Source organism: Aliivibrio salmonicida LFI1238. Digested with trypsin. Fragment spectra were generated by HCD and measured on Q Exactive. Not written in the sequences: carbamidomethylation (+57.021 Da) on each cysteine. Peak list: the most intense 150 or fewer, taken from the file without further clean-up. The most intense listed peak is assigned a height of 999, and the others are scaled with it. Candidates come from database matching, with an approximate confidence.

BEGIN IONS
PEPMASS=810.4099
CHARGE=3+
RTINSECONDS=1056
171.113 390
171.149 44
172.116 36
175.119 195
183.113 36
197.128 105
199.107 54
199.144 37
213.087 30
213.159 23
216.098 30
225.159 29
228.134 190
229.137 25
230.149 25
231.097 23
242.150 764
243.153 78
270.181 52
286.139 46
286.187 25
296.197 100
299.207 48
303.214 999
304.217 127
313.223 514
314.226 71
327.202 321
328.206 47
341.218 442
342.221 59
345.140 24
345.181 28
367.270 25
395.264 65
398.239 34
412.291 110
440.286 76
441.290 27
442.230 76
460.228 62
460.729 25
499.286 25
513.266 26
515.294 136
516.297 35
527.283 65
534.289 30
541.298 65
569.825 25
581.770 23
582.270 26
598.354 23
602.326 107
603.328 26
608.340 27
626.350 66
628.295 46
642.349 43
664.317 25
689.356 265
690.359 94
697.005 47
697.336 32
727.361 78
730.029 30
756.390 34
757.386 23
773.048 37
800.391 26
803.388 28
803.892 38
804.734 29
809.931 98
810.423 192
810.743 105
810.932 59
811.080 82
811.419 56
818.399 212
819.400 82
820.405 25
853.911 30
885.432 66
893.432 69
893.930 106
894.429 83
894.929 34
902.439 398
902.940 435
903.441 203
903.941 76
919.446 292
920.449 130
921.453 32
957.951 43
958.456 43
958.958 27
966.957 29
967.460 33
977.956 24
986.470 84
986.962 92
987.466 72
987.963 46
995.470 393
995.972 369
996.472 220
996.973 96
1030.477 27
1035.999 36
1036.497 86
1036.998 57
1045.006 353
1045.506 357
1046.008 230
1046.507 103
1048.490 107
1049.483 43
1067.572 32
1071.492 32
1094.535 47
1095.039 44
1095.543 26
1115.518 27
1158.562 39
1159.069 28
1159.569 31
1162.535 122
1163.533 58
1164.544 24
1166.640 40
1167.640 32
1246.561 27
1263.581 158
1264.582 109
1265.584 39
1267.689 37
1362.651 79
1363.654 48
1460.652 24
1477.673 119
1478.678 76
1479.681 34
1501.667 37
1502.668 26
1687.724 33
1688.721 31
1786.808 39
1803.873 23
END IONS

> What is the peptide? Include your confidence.
LGAVVGEPTKDVTNETESSPDKR
Estimated confidence: 99%

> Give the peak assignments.
y1 175.119; y2 303.214; y4 515.294; y5 602.326; y6 689.356; y6^2 345.181; y7 818.399; y8 919.446; y8^2 460.228; y9 1048.490; y10 1162.535; y10^2 581.770; y11 1263.581; y12 1362.651; y13 1477.673; y14^2 803.388; y15^2 853.911; y16 1803.873; y16^2 902.439; y17^2 966.957; y18^2 995.470; y19^2 1045.006; y20^2 1094.535; y20^3 730.029; y22^2 1158.562; b2 171.113; b3 242.150; b4 341.218; b5 440.286; b7 626.350; b11 1067.572; b11^2 534.289; b12 1166.640; b13 1267.689; y2-NH3 286.187; y7-H2O 800.391; y9-H2O 1030.477; y11-NH3 1246.561; y13-NH3 1460.652; y16-H2O^2 893.432; y16-NH3^2 893.930; y18-H2O^2 986.470; y19-H2O^2 1035.999; y19-NH3^2 1036.497; b7-H2O 608.340; a4 313.223; a5 412.291; a7 598.354; internal VV-CO 171.149; internal PT 199.107; internal VV 199.144; internal PD 213.087; internal TN 216.098; internal GAV 228.134; internal TK 230.149; internal ET 231.097; internal AVV 270.181; internal VGE 286.139; internal PTK 327.202; internal TNE 345.140; internal PTKD 442.230; internal PTKDV 541.298; internal PTKDVT 642.349; b2 iso1 172.116; internal GAV iso1 229.137; b3 iso1 243.153; y2 iso1 304.217; a4 iso1 314.226; internal PTK iso1 328.206; b4 iso1 342.221; b5 iso1 441.290; y8^2 iso1 460.729; y4 iso1 516.297; y10^2 iso1 582.270; y5 iso1 603.328; y6 iso1 690.359; y14^2 iso1 803.892; y7 iso1 819.400; y7 iso2 820.405; y16-NH3^2 iso1 894.429; y16-NH3^2 iso2 894.929; y16^2 iso1 902.940; y16^2 iso2 903.441; y16^2 iso3 903.941; y8 iso1 920.449; y8 iso2 921.453; y17^2 iso1 967.460; y18^2 iso1 995.972; y18^2 iso2 996.472; y18^2 iso3 996.973; y19-NH3^2 iso1 1036.998; y19^2 iso1 1045.506; y19^2 iso2 1046.008; y19^2 iso3 1046.507; y20^2 iso1 1095.039; y20^2 iso2 1095.543; y22^2 iso1 1159.069; y22^2 iso2 1159.569; y10 iso1 1163.533; y10 iso2 1164.544; b12 iso1 1167.640; y11 iso1 1264.582; y11 iso2 1265.584; y12 iso1 1363.654; y13 iso1 1478.678; y13 iso2 1479.681